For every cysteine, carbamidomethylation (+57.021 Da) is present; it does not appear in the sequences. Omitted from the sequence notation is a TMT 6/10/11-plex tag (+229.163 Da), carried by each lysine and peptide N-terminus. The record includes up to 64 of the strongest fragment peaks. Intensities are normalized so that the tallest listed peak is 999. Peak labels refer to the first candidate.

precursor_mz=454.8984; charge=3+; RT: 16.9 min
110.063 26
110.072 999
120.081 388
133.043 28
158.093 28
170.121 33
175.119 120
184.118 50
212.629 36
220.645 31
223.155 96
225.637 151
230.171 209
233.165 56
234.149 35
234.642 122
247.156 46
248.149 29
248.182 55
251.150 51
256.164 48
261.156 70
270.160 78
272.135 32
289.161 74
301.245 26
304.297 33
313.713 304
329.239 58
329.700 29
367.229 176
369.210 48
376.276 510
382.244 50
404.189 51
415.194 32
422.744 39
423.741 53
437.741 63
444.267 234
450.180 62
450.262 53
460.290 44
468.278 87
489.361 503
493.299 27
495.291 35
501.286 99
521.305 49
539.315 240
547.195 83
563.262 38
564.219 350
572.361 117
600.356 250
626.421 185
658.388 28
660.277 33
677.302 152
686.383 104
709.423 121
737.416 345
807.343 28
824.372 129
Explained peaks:
| m/z | ion |
|---|---|
| 110.07 | imm(H) |
| 120.08 | imm(F) |
| 133.04 | imm(C(cam)) |
| 184.12 | b1²⁺ |
| 225.64 | b2-H2O²⁺ |
| 230.17 | whole tag |
| 234.64 | b2²⁺ |
| 261.16 | b3-H2O²⁺ |
| 270.16 | b3²⁺ |
| 272.14 | y2-NH3 |
| 289.16 | y2 |
| 367.23 | b1 |
| 404.19 | y3 |
| 450.26 | b2-H2O |
| 468.28 | b2 |
| 521.31 | b3-H2O |
| 539.32 | b3 |
| 547.20 | y4-NH3 |
| 564.22 | y4 |
| 658.39 | a4 |
| 660.28 | y5-NH3 |
| 677.30 | y5 |
| 686.38 | b4 |
| 807.34 | y6-NH3 |
| 824.37 | y6 |
Rank 1: HTAFICDRN [99%]
PTMs: only the fixed ones; Formula: C55[13C]4H92N17[15N]O17S; Calculated mass: 1361.6713 Da; Precursor mass error: +1.5 ppm; Organism: Rattus norvegicus; Order taken from the database: R8-N9

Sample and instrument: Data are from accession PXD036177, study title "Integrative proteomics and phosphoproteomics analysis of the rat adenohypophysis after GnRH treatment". The material is from Rattus norvegicus. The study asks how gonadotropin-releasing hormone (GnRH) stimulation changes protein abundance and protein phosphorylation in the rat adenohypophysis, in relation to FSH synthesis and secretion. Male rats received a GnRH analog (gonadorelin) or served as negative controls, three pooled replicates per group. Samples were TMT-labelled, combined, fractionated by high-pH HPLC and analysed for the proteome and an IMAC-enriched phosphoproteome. Conditions of this sample: material: adenohypophysis; multiplexed conditions: negative control and GnRH (gonadorelin) treated. Digestion was done with trypsin. Fragmentation was carried out by HCD, with Q Exactive HF as the instrument.